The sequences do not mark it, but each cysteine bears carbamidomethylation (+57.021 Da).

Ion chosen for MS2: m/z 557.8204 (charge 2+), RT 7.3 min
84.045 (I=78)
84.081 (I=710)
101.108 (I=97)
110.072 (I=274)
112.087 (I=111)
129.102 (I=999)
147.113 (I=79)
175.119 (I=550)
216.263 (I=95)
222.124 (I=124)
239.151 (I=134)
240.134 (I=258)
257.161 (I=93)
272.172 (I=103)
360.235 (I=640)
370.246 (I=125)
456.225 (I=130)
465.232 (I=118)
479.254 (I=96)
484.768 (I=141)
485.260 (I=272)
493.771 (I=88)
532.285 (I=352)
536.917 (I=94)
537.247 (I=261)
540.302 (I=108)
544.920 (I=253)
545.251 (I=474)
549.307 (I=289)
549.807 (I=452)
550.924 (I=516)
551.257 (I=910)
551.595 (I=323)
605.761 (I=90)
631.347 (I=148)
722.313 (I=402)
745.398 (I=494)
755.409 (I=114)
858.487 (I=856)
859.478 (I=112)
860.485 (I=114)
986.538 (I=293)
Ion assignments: Imm-Q-NH3 (84.05) | Imm-K-NH3 (84.08) | a1 (101.11) | Imm-R-NH3 (112.09) | y1 (175.12) | b2-H2O (239.15) | b2-NH3 (240.13) | b2 (257.16) | y3 (360.24) | b3 (370.25) | y9-H2O²⁺ (484.77) | y9-NH3²⁺ (485.26) | y9²⁺ (493.77) | y5 (532.29) | precursor-NH3²⁺ (549.31) | y6 (631.35) | y7 (745.40) | b7 (755.41) | y8 (858.49) | y9 (986.54)
Ranked matches: {"KQINVGDKGR": "99%"}
Calculated monoisotopic mass: 1113.6255 Da
Error: +0.7 ppm
Intensity explained: 49%
Bond coverage: 7 of 9
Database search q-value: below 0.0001
Protein's organism: Nasonia vitripennis
Neutral mass: 1113.626 Da

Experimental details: The sample analysed here came from Nasonia vitripennis. Digestion was done with trypsin. The mass spectrometer was Q Exactive HF.